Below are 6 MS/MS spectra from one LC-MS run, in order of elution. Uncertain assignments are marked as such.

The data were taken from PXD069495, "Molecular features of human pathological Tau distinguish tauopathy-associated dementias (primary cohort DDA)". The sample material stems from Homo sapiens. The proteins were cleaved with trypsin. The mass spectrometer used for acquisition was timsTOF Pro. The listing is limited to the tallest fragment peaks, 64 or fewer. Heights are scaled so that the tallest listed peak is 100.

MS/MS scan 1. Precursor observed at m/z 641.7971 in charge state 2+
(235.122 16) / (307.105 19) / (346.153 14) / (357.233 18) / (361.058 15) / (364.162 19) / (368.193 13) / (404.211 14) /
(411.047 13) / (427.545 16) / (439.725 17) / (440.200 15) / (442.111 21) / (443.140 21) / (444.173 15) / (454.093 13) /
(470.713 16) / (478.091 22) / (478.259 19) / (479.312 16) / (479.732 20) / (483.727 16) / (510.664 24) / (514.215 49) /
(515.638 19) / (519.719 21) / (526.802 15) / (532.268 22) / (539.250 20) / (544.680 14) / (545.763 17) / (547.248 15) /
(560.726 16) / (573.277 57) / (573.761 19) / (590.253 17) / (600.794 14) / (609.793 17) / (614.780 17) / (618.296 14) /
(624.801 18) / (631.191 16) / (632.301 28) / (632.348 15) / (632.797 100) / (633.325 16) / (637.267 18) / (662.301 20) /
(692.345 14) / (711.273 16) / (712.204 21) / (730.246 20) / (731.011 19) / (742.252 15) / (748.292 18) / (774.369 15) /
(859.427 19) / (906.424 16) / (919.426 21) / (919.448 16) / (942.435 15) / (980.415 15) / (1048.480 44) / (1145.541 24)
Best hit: HPESAEDLQEK, 25%
Peak labels:
(235.122 16) b2 / (307.105 19) ? / (346.153 14) b3-18 / (357.233 18) ? / (361.058 15) ? / (364.162 19) b3 / (368.193 13) ? / (404.211 14) y3 /
(411.047 13) ? / (427.545 16) ? / (439.725 17) ? / (440.200 15) b8(2+) / (442.111 21) ? / (443.140 21) ? / (444.173 15) ? / (454.093 13) ? /
(470.713 16) ? / (478.091 22) ? / (478.259 19) ? / (479.312 16) ? / (479.732 20) ? / (483.727 16) ? / (510.664 24) ? / (514.215 49) int. PESAE /
(515.638 19) ? / (519.719 21) ? / (526.802 15) ? / (532.268 22) ? / (539.250 20) ? / (544.680 14) ? / (545.763 17) ? / (547.248 15) ? /
(560.726 16) ? / (573.277 57) y10(2+) / (573.761 19) ? / (590.253 17) ? / (600.794 14) ? / (609.793 17) ? / (614.780 17) ? / (618.296 14) ? /
(624.801 18) ? / (631.191 16) ? / (632.301 28) ? / (632.348 15) ? / (632.797 100) parent-18(2+) / (633.325 16) ? / (637.267 18) ? / (662.301 20) ? /
(692.345 14) ? / (711.273 16) ? / (712.204 21) ? / (730.246 20) ? / (731.011 19) ? / (742.252 15) ? / (748.292 18) b7-18 / (774.369 15) ? /
(859.427 19) ? / (906.424 16) ? / (919.426 21) y8 / (919.448 16) ? / (942.435 15) ? / (980.415 15) ? / (1048.480 44) y9 / (1145.541 24) y10

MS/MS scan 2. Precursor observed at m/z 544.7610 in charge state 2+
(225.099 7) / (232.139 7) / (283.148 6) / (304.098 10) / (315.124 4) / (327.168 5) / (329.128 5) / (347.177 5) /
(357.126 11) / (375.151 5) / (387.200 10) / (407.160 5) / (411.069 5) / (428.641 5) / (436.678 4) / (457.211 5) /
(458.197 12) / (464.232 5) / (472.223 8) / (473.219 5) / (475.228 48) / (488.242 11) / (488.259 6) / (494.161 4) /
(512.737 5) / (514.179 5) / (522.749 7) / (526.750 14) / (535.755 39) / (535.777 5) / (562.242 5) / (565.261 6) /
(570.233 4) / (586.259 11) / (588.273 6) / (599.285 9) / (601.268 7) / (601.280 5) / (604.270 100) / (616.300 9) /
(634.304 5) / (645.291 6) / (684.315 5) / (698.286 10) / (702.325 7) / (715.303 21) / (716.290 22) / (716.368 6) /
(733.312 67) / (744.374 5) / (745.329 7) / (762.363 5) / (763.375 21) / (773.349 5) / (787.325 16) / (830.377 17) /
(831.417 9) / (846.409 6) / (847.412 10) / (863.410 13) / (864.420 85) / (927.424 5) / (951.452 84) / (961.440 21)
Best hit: HSTFQTPDR, 99%
Peak labels:
(225.099 7) b2 / (232.139 7) ? / (283.148 6) ? / (304.098 10) ? / (315.124 4) ? / (327.168 5) int. QTP / (329.128 5) ? / (347.177 5) ? /
(357.126 11) ? / (375.151 5) ? / (387.200 10) y3 / (407.160 5) ? / (411.069 5) ? / (428.641 5) ? / (436.678 4) ? / (457.211 5) ? /
(458.197 12) ? / (464.232 5) ? / (472.223 8) ? / (473.219 5) b4 / (475.228 48) ? / (488.242 11) y4 / (488.259 6) ? / (494.161 4) ? /
(512.737 5) ? / (514.179 5) ? / (522.749 7) ? / (526.750 14) ? / (535.755 39) parent-18(2+) / (535.777 5) ? / (562.242 5) ? / (565.261 6) ? /
(570.233 4) ? / (586.259 11) ? / (588.273 6) ? / (599.285 9) y5-17 / (601.268 7) b5 / (601.280 5) ? / (604.270 100) ? / (616.300 9) y5 /
(634.304 5) ? / (645.291 6) ? / (684.315 5) b6-18 / (698.286 10) ? / (702.325 7) b6 / (715.303 21) ? / (716.290 22) ? / (716.368 6) ? /
(733.312 67) ? / (744.374 5) ? / (745.329 7) ? / (762.363 5) ? / (763.375 21) y6 / (773.349 5) ? / (787.325 16) ? / (830.377 17) ? /
(831.417 9) ? / (846.409 6) y7-18 / (847.412 10) ? / (863.410 13) ? / (864.420 85) y7 / (927.424 5) ? / (951.452 84) y8 / (961.440 21) ?

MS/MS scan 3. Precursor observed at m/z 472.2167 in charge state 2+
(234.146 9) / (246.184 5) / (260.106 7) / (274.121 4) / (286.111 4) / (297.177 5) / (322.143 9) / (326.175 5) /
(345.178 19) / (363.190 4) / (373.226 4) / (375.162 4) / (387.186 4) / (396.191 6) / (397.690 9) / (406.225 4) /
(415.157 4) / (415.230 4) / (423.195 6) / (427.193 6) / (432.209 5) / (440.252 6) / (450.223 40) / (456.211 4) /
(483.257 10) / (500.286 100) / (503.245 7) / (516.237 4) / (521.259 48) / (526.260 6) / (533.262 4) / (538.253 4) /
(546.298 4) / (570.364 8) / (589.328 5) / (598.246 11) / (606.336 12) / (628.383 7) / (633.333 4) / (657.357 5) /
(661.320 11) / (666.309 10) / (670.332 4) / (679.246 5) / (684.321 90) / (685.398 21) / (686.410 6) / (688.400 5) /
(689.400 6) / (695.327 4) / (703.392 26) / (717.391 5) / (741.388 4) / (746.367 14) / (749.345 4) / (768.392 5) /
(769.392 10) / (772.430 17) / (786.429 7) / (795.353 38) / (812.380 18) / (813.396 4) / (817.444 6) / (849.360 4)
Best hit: MQYASESK, 99%
Peak labels:
(234.146 9) y2 / (246.184 5) ? / (260.106 7) b2 / (274.121 4) ? / (286.111 4) ? / (297.177 5) ? / (322.143 9) int. YAS / (326.175 5) ? /
(345.178 19) y3-18 / (363.190 4) y3 / (373.226 4) ? / (375.162 4) ? / (387.186 4) ? / (396.191 6) ? / (397.690 9) y7-18(2+) / (406.225 4) ? /
(415.157 4) ? / (415.230 4) ? / (423.195 6) ? / (427.193 6) ? / (432.209 5) y4-18 / (440.252 6) ? / (450.223 40) y4 / (456.211 4) ? /
(483.257 10) ? / (500.286 100) ? / (503.245 7) y5-18 / (516.237 4) ? / (521.259 48) y5 / (526.260 6) ? / (533.262 4) ? / (538.253 4) ? /
(546.298 4) ? / (570.364 8) ? / (589.328 5) ? / (598.246 11) ? / (606.336 12) ? / (628.383 7) ? / (633.333 4) ? / (657.357 5) ? /
(661.320 11) ? / (666.309 10) y6-18 / (670.332 4) ? / (679.246 5) ? / (684.321 90) y6 / (685.398 21) ? / (686.410 6) ? / (688.400 5) ? /
(689.400 6) ? / (695.327 4) ? / (703.392 26) ? / (717.391 5) ? / (741.388 4) ? / (746.367 14) ? / (749.345 4) ? / (768.392 5) ? /
(769.392 10) ? / (772.430 17) ? / (786.429 7) ? / (795.353 38) y7-17 / (812.380 18) y7 / (813.396 4) ? / (817.444 6) ? / (849.360 4) ?

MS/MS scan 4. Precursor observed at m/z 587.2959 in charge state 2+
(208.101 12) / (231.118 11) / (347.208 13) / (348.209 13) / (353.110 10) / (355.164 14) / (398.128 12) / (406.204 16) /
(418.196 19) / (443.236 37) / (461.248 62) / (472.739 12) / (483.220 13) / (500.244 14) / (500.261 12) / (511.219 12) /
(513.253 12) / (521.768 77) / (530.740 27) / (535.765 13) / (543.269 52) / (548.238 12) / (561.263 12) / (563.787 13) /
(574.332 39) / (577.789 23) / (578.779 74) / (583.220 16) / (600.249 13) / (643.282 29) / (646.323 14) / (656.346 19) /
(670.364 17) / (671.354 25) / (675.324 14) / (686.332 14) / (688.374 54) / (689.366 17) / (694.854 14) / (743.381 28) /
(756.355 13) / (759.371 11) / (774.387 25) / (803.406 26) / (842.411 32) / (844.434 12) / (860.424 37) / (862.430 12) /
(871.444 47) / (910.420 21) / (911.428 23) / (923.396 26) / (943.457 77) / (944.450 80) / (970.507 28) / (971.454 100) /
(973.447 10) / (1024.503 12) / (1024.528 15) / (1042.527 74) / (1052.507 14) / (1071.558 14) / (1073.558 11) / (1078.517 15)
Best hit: MVT(-h2o)GDNINTAR, 90%
Peak labels:
(208.101 12) ? / (231.118 11) b2 / (347.208 13) y3 / (348.209 13) ? / (353.110 10) ? / (355.164 14) int. VT(-h2o)GD / (398.128 12) ? / (406.204 16) ? /
(418.196 19) ? / (443.236 37) y4-18 / (461.248 62) y4 / (472.739 12) ? / (483.220 13) ? / (500.244 14) ? / (500.261 12) ? / (511.219 12) ? /
(513.253 12) y10-17(2+) / (521.768 77) y10(2+) / (530.740 27) ? / (535.765 13) ? / (543.269 52) ? / (548.238 12) ? / (561.263 12) ? / (563.787 13) ? /
(574.332 39) y5 / (577.789 23) ? / (578.779 74) parent-17(2+) / (583.220 16) b6-17 / (600.249 13) b6 / (643.282 29) ? / (646.323 14) ? / (656.346 19) ? /
(670.364 17) y6-18 / (671.354 25) y6-17 / (675.324 14) ? / (686.332 14) ? / (688.374 54) y6 / (689.366 17) ? / (694.854 14) ? / (743.381 28) ? /
(756.355 13) ? / (759.371 11) ? / (774.387 25) ? / (803.406 26) y7 / (842.411 32) y8-18 / (844.434 12) ? / (860.424 37) y8 / (862.430 12) ? /
(871.444 47) ? / (910.420 21) b9-18 / (911.428 23) b9-18 M+1 / (923.396 26) ? / (943.457 77) y9 / (944.450 80) ? / (970.507 28) ? / (971.454 100) ? /
(973.447 10) ? / (1024.503 12) ? / (1024.528 15) y10-18 / (1042.527 74) y10 / (1052.507 14) ? / (1071.558 14) ? / (1073.558 11) ? / (1078.517 15) ?

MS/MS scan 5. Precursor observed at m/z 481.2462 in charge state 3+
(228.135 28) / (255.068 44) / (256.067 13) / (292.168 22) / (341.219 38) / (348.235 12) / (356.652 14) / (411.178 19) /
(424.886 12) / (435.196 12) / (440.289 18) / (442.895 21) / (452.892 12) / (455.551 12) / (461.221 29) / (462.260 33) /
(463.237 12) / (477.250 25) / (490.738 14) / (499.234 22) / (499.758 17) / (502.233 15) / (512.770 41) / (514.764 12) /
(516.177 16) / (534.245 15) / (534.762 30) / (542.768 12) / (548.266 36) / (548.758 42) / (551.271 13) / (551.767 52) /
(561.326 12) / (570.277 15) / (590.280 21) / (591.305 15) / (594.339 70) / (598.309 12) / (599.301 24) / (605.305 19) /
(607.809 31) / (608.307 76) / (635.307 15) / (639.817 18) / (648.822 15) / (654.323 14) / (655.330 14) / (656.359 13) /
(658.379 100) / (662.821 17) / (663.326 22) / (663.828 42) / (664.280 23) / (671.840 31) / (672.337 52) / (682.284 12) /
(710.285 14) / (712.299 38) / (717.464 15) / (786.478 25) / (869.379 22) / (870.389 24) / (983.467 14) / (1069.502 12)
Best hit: unidentified

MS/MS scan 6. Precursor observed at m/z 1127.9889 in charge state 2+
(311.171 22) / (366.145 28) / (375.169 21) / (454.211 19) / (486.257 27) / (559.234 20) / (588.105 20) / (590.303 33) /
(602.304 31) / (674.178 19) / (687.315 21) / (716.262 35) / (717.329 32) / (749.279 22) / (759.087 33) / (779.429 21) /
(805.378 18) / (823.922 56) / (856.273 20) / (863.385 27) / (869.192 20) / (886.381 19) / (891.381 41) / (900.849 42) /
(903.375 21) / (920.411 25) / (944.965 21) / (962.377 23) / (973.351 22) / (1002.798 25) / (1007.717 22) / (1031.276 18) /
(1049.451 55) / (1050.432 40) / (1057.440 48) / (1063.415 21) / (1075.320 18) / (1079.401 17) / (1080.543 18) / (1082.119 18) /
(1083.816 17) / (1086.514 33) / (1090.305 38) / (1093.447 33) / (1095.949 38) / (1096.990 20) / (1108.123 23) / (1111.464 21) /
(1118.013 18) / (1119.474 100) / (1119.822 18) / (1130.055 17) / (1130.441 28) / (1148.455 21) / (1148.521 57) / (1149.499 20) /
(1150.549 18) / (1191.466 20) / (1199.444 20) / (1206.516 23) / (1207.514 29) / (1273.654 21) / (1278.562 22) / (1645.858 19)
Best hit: M(ox)NLLNDC(pam)SEVEDESAQTGGR, 90%
Peak labels:
(311.171 22) b3-64 / (366.145 28) ? / (375.169 21) b3 / (454.211 19) ? / (486.257 27) ? / (559.234 20) ? / (588.105 20) ? / (590.303 33) ? /
(602.304 31) b5 / (674.178 19) ? / (687.315 21) ? / (716.262 35) ? / (717.329 32) b6 / (749.279 22) ? / (759.087 33) ? / (779.429 21) ? /
(805.378 18) y8 / (823.922 56) ? / (856.273 20) ? / (863.385 27) ? / (869.192 20) ? / (886.381 19) ? / (891.381 41) b7 / (900.849 42) ? /
(903.375 21) y9-17 / (920.411 25) y9 / (944.965 21) ? / (962.377 23) ? / (973.351 22) ? / (1002.798 25) ? / (1007.717 22) ? / (1031.276 18) ? /
(1049.451 55) y10 / (1050.432 40) ? / (1057.440 48) ? / (1063.415 21) ? / (1075.320 18) ? / (1079.401 17) ? / (1080.543 18) ? / (1082.119 18) ? /
(1083.816 17) ? / (1086.514 33) ? / (1090.305 38) ? / (1093.447 33) ? / (1095.949 38) ? / (1096.990 20) ? / (1108.123 23) ? / (1111.464 21) ? /
(1118.013 18) ? / (1119.474 100) parent-17(2+) / (1119.822 18) ? / (1130.055 17) ? / (1130.441 28) ? / (1148.455 21) ? / (1148.521 57) y11 / (1149.499 20) ? /
(1150.549 18) ? / (1191.466 20) ? / (1199.444 20) ? / (1206.516 23) b10 / (1207.514 29) b10 M+1 / (1273.654 21) ? / (1278.562 22) ? / (1645.858 19) ?